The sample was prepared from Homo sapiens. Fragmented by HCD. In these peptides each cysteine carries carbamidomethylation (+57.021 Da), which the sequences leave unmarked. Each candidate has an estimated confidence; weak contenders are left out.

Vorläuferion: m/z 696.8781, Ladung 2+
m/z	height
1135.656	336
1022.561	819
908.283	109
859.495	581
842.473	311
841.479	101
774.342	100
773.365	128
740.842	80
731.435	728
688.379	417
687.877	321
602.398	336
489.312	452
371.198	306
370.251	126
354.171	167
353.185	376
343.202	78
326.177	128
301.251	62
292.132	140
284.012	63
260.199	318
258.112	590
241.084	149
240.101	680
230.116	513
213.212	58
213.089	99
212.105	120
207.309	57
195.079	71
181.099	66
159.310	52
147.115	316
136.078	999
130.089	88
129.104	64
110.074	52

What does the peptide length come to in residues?
Its length is 11 residues.

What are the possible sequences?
{"QEIYQELTQLK": "99%"}

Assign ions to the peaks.
* 129.104 = y(1)-H2O
* 130.089 = y(1)-NH3
* 136.078 = imm. Y
* 147.115 = y(1)
* 230.116 = a(2)
* 240.101 = b(2)-H2O
* 241.084 = b(2)-NH3
* 258.112 = b(2)
* 260.199 = y(2)
* 292.132 = int. YQ
* 343.202 = a(3)
* 353.185 = b(3)-H2O
* 354.171 = b(3)-NH3
* 370.251 = y(3)-H2O
* 371.198 = b(3)
* 489.312 = y(4)
* 602.398 = y(5)
* 687.877 = p-H2O^2
* 688.379 = p-NH3^2
* 731.435 = y(6)
* 773.365 = b(6)-H2O
* 774.342 = b(6)-NH3
* 841.479 = y(7)-H2O
* 842.473 = y(7)-NH3
* 859.495 = y(7)
* 1022.561 = y(8)
* 1135.656 = y(9)

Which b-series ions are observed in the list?
b2 and b3.

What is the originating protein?
C-type lectin domain family 4 member M (CLEC4M, Q9H2X3), residues 110 to 120; it is shared, with other genes numbering 1.